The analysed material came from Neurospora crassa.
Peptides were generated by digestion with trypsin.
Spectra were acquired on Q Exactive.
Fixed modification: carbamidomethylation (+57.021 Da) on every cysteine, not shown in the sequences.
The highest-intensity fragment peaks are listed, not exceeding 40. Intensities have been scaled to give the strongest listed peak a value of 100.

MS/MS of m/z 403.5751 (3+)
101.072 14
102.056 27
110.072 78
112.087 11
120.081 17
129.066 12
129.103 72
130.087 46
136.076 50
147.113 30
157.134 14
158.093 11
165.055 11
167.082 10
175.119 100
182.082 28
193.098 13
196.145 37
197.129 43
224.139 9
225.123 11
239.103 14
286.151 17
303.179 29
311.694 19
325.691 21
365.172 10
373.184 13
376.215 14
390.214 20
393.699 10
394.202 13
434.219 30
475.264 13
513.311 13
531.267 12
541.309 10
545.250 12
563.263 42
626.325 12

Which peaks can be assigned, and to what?
147.113 y1 | 513.311 b4 | 325.691 b5(2+) | 390.214 b6(2+) | 475.264 b8(2+) | 129.103 y1-H2O | 130.087 y1-NH3 | 102.056 Imm-E | 110.072 Imm-H | 112.087 Imm-R-NH3

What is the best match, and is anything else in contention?
RKLDHELGIK
ID confidence: 0.99

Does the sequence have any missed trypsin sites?
2: after R1 and K2.

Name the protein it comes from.
isopentenyl-diphosphate Delta-isomerase (NCU07719, Q7S8S0), residues 139 to 148.

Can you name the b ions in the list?
b4, b5, b6 and b8.